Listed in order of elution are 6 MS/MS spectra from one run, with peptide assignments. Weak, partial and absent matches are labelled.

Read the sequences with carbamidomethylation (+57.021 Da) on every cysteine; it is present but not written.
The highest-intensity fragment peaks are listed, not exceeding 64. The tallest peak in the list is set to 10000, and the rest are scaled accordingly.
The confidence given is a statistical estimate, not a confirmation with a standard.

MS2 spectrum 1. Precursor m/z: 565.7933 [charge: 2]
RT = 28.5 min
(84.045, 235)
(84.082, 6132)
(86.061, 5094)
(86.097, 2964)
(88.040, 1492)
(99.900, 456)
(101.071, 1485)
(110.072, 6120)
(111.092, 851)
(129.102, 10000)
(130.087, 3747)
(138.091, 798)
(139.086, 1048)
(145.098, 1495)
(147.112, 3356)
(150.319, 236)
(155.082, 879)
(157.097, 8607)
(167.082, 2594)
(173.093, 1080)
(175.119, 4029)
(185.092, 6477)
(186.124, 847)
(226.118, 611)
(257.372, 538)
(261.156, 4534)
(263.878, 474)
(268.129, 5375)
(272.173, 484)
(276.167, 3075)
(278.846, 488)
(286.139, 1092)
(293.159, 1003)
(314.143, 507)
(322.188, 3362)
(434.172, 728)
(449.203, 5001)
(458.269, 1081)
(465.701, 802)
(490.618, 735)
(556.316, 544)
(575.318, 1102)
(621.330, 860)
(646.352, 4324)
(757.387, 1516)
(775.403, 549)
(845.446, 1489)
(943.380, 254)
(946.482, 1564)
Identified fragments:
mz,ion
147.112,y1 +K
261.156,y2 +N
575.318,y5 +NSL
646.352,y6 +A
845.446,y8 +AQ
185.092,b2 +(ac)-AA
286.139,b3 +T
129.102,y1-H2O
130.087,y1-NH3
757.387,y7-NH3
167.082,b2-H2O
268.129,b3-H2O
86.061,a1
157.097,a2
145.098,AT-CO internal
155.082,AT-H2O internal
173.093,AT internal
314.143,QAN internal
84.045,imm(Q-NH3)
84.082,imm(K-NH3)
86.097,imm(L/I)
101.071,imm(Q)
Proposed peptides:
  (ac)-AATAQANSLNK [0.80]

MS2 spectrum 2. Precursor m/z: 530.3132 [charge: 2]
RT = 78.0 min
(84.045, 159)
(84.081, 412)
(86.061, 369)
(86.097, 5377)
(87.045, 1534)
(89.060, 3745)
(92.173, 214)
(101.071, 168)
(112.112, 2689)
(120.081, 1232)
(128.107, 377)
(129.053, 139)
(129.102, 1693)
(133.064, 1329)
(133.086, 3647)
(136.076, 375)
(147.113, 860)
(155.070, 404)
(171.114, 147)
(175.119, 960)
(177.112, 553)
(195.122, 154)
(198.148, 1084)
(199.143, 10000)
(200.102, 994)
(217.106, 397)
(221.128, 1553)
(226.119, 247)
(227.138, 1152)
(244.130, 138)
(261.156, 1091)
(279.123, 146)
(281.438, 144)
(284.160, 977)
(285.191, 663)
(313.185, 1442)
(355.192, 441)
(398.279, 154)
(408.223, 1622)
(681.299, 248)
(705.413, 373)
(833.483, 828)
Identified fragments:
mz,ion
147.113,y1 +K
261.156,y2 +N
408.223,y3 +F
833.483,y8
227.138,b2 +(+26)-SL
284.160,b3 +G
355.192,b4 +A
129.102,y1-H2O
244.130,y2-NH3
86.061,a1
199.143,a2
171.114,LG internal
200.102,GAA internal
313.185,LGAA internal
84.081,imm(K-NH3)
86.097,imm(L/I)
120.081,imm(F)
Proposed peptides:
  (+26)-SLGAAIIFNK [0.90]

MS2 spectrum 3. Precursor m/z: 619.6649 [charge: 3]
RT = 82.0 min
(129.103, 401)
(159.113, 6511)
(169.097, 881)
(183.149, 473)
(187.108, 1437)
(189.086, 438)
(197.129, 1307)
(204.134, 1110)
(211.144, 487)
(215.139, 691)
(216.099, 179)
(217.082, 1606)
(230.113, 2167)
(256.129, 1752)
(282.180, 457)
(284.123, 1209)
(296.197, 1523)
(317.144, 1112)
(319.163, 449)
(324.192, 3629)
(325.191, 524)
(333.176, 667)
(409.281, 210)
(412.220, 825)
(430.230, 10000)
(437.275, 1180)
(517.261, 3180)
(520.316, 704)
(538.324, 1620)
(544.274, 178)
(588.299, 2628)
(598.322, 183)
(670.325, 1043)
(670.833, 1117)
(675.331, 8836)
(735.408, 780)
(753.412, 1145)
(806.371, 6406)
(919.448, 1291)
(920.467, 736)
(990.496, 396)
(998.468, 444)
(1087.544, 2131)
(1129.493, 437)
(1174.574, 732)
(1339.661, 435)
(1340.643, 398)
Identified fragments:
mz,ion
333.176,y3 +GQ(deam)K
430.230,y4 +P
517.261,y5 +S
588.299,y6 +A
675.331,y7 +S
806.371,y8 +M
919.448,y9 +I
990.496,y10 +A
1087.544,y11 +P
544.274,y11++
1174.574,y12 +S
129.103,y1-H2O
412.220,y4-H2O
324.192,b3-NH3
437.275,b4-NH3
538.324,b5-NH3
753.412,b7-NH3
169.097,PA internal
197.129,LT-H2O internal
215.139,LT internal
216.099,QS internal
230.113,TQ internal
256.129,SPA internal
282.180,PAI internal
284.123,PGQ(deam) internal
317.144,TQS internal
Proposed peptides:
  QIVLTQSPAIMSASPGQ(deam)K [0.95]

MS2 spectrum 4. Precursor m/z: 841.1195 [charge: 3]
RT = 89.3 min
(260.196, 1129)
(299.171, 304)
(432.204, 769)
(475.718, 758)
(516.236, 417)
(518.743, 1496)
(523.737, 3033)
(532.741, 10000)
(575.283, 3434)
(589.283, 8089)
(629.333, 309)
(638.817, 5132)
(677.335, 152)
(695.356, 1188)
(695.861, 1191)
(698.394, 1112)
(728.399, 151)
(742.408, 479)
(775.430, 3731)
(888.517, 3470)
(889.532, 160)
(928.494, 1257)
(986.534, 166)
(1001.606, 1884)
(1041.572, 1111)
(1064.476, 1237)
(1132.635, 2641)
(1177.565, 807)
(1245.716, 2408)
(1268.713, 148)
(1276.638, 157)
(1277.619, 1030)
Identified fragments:
mz,ion
260.196,y2 +LK
775.430,y7
888.517,y8 +I
1001.606,y9 +L
1132.635,y10 +M
1245.716,y11 +I
677.335,b5
432.204,b7++ +AD
475.718,b8++ +S
1064.476,b9 +N
532.741,b9++
1177.565,b10 +I
589.283,b10++
1276.638,b11 +V
638.817,b11++
695.356,b12++ +I
523.737,b9-H2O++
695.861,b12++ 13C
Proposed peptides:
  (+26)-ELRDHADSNIVIMLIGNKTDLK [0.70]

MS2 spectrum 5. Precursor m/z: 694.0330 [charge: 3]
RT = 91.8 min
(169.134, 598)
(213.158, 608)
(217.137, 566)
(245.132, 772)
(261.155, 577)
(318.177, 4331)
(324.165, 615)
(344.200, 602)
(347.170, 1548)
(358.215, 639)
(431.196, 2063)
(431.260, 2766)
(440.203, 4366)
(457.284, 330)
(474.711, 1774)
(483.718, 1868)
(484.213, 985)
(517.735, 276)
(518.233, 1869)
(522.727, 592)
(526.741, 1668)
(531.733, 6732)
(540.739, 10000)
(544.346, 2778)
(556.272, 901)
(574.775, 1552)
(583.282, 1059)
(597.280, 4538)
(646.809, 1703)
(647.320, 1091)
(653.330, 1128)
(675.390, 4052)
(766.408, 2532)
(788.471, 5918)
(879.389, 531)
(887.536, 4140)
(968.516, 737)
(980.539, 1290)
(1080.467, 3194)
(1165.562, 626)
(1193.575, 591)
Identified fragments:
mz,ion
261.155,y2 +NK
318.177,y3 +G
431.260,y4 +I
544.346,y5 +L
675.390,y6 +M
788.471,y7 +I
887.536,y8 +V
556.272,b4
347.170,b5++ +H
879.389,b7 +AD
440.203,b7++
483.718,b8++ +S
1080.467,b9 +N
540.739,b9++
597.280,b10++ +I
646.809,b11++ +V
431.196,b7-H2O++
474.711,b8-H2O++
531.733,b9-H2O++
213.158,IV internal
217.137,IM-CO internal
245.132,IM internal
344.200,VIM internal
358.215,IML internal
457.284,IVIM internal
Proposed peptides:
  (ac)-ELRDHADSNIVIMLIGNK [0.45]

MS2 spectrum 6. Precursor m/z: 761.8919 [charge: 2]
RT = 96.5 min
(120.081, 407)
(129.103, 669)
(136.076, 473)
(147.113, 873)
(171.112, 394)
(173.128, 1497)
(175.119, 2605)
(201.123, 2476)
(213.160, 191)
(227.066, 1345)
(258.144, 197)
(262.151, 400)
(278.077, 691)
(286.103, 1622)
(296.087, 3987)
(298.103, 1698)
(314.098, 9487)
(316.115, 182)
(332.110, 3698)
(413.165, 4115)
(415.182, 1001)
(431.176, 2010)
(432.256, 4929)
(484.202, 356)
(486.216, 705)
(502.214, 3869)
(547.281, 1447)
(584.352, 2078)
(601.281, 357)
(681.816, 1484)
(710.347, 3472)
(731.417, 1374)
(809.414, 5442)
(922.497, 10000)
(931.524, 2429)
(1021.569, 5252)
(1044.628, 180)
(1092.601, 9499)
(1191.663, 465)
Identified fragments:
mz,ion
175.119,y1 +R
262.151,y2 +S
432.256,y4 +VA
547.281,y5 +D
710.347,y6 +Y
809.414,y7 +V
922.497,y8 +I
1021.569,y9 +V
1092.601,y10 +A
1191.663,y11 +V
332.110,b3 +(ac)-DSS
431.176,b4 +V
502.214,b5 +A
601.281,b6 +V
227.066,b2-H2O
314.098,b3-H2O
413.165,b4-H2O
484.202,b5-H2O
171.112,VA internal
213.160,VI internal
258.144,SVA internal
136.076,imm(Y)
Proposed peptides:
  (ac)-DSSVAVIVYDVASR [0.85]

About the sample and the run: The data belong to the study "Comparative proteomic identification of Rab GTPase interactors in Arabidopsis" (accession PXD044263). The biological source of the sample is Arabidopsis thaliana. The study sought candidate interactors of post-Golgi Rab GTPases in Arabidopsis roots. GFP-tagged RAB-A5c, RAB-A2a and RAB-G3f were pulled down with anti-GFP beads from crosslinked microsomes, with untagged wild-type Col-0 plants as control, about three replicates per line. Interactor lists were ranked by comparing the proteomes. Sample conditions: strain: Col-0; material: roots; treatment: naphthyl acetic acid; dose: 5 µM; time: 3 days after treatment (17 days growth); medium: 0.3x Murashige and Skoog, 1% sucrose, liquid; extract: anti-GFP co-immunoprecipitation of crosslinked microsomes. Enzyme: trypsin. Analysis was carried out on Q Exactive.